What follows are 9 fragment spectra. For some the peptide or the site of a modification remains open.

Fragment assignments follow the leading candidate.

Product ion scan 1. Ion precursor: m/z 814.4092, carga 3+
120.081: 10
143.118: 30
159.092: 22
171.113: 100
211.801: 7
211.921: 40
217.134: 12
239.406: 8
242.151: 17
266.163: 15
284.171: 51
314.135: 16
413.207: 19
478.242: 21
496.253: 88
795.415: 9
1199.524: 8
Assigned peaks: nothing assigned
Candidate: unidentified

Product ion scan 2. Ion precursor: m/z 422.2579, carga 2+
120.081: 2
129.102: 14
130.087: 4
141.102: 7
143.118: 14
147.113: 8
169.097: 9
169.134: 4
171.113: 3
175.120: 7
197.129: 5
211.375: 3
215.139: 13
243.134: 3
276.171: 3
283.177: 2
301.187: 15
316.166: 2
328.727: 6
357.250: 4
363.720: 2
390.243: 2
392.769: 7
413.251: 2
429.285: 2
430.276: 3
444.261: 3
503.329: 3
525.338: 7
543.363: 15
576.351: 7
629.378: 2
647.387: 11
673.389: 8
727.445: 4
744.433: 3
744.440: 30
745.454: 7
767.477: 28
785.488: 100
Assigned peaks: 120.081 = Imm-F, 129.102 = y1-H2O, 130.087 = y1-NH3, 147.113 = y1, 169.134 = a2, 197.129 = b2, 283.177 = y3-H2O, 301.187 = y3, 316.166 = internal PAF, 413.251 = prec-H2O^2+, 429.285 = y4, 444.261 = internal PAFK, 576.351 = y5, 647.387 = y6, 744.440 = y7
Candidate: VPAFKPGK
Reliability: confident
Precursor error: -0.2 ppm

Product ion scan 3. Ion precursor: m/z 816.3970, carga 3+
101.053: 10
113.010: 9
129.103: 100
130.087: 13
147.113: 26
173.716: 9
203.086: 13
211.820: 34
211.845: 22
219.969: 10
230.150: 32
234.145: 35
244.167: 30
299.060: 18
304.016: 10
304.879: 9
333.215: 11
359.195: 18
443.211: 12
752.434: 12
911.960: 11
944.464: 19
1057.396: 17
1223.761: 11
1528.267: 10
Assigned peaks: nothing assigned
Candidate: no reliable match

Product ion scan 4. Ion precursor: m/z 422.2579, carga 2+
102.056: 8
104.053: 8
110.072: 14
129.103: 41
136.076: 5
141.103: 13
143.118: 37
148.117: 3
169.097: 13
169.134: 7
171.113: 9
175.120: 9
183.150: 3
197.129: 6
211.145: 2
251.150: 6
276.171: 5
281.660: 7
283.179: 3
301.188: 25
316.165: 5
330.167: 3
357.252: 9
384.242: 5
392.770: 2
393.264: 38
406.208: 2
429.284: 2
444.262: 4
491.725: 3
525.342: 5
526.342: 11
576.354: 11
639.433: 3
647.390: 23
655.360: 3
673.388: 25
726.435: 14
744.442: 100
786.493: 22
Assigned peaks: 129.103 = y1-H2O, 169.134 = a2, 197.129 = b2, 283.179 = y3-H2O, 301.188 = y3, 316.165 = internal PAF, 429.284 = y4, 444.262 = internal PAFK, 576.354 = y5, 647.390 = y6, 744.442 = y7
Candidate: VPAFKPGK
Reliability: fairly confident
Precursor error: -0.2 ppm

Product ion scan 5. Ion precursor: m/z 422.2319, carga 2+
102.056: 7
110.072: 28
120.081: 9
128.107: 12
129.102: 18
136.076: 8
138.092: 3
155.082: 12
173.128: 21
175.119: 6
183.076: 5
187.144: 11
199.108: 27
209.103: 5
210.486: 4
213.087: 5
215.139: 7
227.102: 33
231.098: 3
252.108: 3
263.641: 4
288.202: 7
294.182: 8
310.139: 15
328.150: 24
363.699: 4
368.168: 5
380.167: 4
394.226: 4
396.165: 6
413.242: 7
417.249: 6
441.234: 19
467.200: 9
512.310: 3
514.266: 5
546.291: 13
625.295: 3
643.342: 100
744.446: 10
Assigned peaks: 102.056 = Imm-E, 173.128 = a2, 175.119 = y1, 288.202 = y2, 310.139 = internal TPE-H2O, 328.150 = internal TPE, 363.699 = y6-H2O^2+, 417.249 = y3, 546.291 = y4, 643.342 = y5
Candidate: VTPEELR
Reliability: fairly confident
Precursor error: -0.6 ppm

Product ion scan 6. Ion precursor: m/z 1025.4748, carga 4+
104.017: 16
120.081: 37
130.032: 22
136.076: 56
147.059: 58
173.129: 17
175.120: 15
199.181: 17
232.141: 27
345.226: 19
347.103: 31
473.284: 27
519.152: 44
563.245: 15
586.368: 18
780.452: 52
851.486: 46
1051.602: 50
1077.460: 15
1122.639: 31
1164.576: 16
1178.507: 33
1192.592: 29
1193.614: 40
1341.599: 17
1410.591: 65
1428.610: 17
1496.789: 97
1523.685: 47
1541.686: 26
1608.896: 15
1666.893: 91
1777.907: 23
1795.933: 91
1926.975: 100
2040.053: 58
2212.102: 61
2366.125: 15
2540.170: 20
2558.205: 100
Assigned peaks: 120.081 = Imm-F, 136.076 = Imm-Y, 175.120 = y1, 232.141 = y2, 345.226 = y3, 347.103 = internal C[+71.0371]GD, 473.284 = y4, 563.245 = b5, 586.368 = y5, 780.452 = y7, 851.486 = y8, 1051.602 = y10, 1077.460 = b9, 1122.639 = y11, 1178.507 = b10, 1192.592 = y24^2+, 1410.591 = b12-H2O, 1428.610 = b12, 1496.789 = y15, 1523.685 = b13-H2O, 1541.686 = b13, 1666.893 = y17, 1777.907 = y18-H2O, 1795.933 = y18, 1926.975 = y19, 2040.053 = y20, 2212.102 = y22, 2366.125 = y24-H2O, 2540.170 = y25-H2O, 2558.205 = y25
Candidate: DSFNVVDHYTYSIC[+71.0371]GDGDLMEGISSEAASLAGHLQLGR
Reliability: fairly confident

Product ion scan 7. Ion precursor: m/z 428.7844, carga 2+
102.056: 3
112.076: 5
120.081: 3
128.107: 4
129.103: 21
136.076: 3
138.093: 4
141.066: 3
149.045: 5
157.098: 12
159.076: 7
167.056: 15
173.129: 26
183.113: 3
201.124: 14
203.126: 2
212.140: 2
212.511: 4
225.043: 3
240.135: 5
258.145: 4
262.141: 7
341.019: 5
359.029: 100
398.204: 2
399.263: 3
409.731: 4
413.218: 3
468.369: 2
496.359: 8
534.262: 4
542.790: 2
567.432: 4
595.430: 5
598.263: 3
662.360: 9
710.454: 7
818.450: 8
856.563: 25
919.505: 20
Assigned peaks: nothing assigned
Candidate: no reliable match

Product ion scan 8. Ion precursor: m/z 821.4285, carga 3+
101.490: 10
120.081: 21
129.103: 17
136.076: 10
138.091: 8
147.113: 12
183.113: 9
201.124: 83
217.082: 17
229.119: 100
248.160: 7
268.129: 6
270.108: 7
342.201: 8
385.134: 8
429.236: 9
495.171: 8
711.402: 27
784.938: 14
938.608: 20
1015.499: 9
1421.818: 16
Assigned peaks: nothing assigned
Candidate: unknown

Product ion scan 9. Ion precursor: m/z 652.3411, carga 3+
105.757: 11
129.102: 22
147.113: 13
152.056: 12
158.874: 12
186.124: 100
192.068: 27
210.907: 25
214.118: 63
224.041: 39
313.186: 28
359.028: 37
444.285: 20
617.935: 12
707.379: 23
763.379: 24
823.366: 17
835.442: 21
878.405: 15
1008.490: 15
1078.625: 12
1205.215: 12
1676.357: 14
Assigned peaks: nothing assigned
Candidate: no peptide assigned

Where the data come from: The material is from Bacillus subtilis subsp. subtilis str. 168. Enzyme: trypsin. Source instrument: Q Exactive.